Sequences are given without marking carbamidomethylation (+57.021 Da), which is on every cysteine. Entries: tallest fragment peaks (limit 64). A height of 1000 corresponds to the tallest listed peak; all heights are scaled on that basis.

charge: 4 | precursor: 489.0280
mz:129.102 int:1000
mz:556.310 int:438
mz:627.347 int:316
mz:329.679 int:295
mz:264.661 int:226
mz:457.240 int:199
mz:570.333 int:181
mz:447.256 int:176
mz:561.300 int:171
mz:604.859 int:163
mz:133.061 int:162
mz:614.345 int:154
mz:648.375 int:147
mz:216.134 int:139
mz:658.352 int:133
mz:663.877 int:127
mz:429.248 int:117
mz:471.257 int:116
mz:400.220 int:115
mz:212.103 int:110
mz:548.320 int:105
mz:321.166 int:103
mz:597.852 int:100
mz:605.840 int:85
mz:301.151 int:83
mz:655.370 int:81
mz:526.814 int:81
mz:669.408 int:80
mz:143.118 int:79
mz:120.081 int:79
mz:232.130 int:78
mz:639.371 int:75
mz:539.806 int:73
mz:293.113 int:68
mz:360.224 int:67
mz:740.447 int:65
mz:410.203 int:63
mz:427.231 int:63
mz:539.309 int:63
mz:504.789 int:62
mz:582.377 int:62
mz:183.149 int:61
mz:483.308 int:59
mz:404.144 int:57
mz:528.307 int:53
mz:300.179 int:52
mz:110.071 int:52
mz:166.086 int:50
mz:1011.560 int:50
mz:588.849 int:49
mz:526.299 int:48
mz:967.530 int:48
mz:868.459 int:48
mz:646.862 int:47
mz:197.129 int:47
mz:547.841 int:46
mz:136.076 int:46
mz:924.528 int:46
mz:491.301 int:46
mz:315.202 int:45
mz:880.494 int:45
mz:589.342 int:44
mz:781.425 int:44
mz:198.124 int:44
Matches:
* GVKGDVAVVRINSPNSKVN (prob. 99%)
Modified residues: none
Molecular formula: C83H145N27O27
Mass error: +1.3 ppm
Intensity explained: 66%
Bond coverage: 13 of 18
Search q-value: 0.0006
Residues whose order the peaks leave open: G1-D5, V9-R10
Ions assigned: 129.10 -> a2 | 133.06 -> y1 | 198.12 -> int SK-18 | 212.10 -> int PN | 216.13 -> int SK | 232.13 -> y2 | 301.15 -> int KGD | 315.20 -> int SKV | 321.17 -> y6-17^2 | 329.68 -> y6^2 | 360.22 -> y3 | 400.22 -> int VKGD | 427.23 -> int PNSK | 429.25 -> y4-18 | 447.26 -> y4 | 457.24 -> b5 | 483.31 -> int VRIN | 491.30 -> b10^2 | 526.30 -> int PNSKV | 547.84 -> b11^2 | 556.31 -> b6 | 561.30 -> y5 | 604.86 -> b12^2 | 614.35 -> y11^2 | 627.35 -> b7 | 639.37 -> b13-18^2 | 648.38 -> b13^2 | 655.37 -> y12-17^2 | 658.35 -> y6 | 663.88 -> y12^2

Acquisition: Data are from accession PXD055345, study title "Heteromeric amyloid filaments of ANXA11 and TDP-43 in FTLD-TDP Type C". The sample originates from Homo sapiens. Sample conditions: material: prefrontal cortex, sarkosyl-insoluble filament extract; clinical group: FTLD-TDP type C; extract: sarkosyl-insoluble, chymotrypsin digest; fraction: 4. Enzyme: chymotrypsin. MS/MS on Q Exactive Plus, fragmentation by HCD.